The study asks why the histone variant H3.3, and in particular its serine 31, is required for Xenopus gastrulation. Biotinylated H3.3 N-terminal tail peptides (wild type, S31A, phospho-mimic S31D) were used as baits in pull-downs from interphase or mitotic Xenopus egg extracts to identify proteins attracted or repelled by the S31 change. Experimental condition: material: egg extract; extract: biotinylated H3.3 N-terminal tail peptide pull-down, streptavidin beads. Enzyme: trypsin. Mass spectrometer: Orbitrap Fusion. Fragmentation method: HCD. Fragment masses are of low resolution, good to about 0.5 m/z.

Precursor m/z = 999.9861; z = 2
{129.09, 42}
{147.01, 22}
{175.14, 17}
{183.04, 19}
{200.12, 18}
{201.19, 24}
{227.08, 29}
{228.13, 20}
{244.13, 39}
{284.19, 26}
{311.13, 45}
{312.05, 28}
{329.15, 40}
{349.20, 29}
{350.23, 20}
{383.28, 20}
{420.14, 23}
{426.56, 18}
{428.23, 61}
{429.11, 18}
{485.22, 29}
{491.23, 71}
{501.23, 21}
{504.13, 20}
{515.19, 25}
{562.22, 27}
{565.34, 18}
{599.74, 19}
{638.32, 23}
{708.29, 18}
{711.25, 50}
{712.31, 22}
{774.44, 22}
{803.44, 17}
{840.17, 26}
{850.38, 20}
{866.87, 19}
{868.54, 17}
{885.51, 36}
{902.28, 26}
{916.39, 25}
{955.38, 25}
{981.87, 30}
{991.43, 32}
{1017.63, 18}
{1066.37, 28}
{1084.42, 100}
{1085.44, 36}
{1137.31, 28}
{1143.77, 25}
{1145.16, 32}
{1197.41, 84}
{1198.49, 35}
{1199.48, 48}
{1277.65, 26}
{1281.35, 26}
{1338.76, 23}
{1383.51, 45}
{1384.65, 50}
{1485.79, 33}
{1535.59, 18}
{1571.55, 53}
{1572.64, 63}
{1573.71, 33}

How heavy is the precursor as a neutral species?
Taking the proton mass 1.00728 off the m/z and then multiplying by 2 gives 1997.958 Da.

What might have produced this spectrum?
#1 LSQVSTWLEDEGYAATTK	0.99

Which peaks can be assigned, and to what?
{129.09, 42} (y1-H2O)
{147.01, 22} (y1)
{175.14, 17} (unassigned)
{183.04, 19} (b2-H2O)
{200.12, 18} (unassigned)
{201.19, 24} (b2)
{227.08, 29} (unassigned)
{228.13, 20} (unassigned)
{244.13, 39} (unassigned)
{284.19, 26} (unassigned)
{311.13, 45} (b3-H2O)
{312.05, 28} (unassigned)
{329.15, 40} (b3)
{349.20, 29} (y3)
{350.23, 20} (unassigned)
{383.28, 20} (unassigned)
{420.14, 23} (y4)
{426.56, 18} (unassigned)
{428.23, 61} (b4)
{429.11, 18} (b4 isotope)
{485.22, 29} (unassigned)
{491.23, 71} (y5)
{501.23, 21} (unassigned)
{504.13, 20} (unassigned)
{515.19, 25} (b5)
{562.22, 27} (unassigned)
{565.34, 18} (unassigned)
{599.74, 19} (y11^2+)
{638.32, 23} (unassigned)
{708.29, 18} (unassigned)
{711.25, 50} (y7)
{712.31, 22} (y7 isotope)
{774.44, 22} (a7)
{803.44, 17} (unassigned)
{840.17, 26} (unassigned)
{850.38, 20} (unassigned)
{866.87, 19} (unassigned)
{868.54, 17} (unassigned)
{885.51, 36} (unassigned)
{902.28, 26} (unassigned)
{916.39, 25} (unassigned)
{955.38, 25} (y9)
{981.87, 30} (unassigned)
{991.43, 32} (unassigned)
{1017.63, 18} (unassigned)
{1066.37, 28} (y10-H2O)
{1084.42, 100} (y10)
{1085.44, 36} (y10 isotope)
{1137.31, 28} (unassigned)
{1143.77, 25} (unassigned)
{1145.16, 32} (unassigned)
{1197.41, 84} (y11)
{1198.49, 35} (y11 isotope)
{1199.48, 48} (unassigned)
{1277.65, 26} (unassigned)
{1281.35, 26} (unassigned)
{1338.76, 23} (unassigned)
{1383.51, 45} (y12)
{1384.65, 50} (unassigned)
{1485.79, 33} (unassigned)
{1535.59, 18} (unassigned)
{1571.55, 53} (y14)
{1572.64, 63} (y14 isotope)
{1573.71, 33} (unassigned)

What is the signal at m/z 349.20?
The signal at m/z 349.20 is annotated y3: the last 3 residues (TTK), charge 1+.

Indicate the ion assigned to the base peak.
The peak at m/z 1084.42 is y10: the last 10 residues (EDEGYAATTK), charge 1+.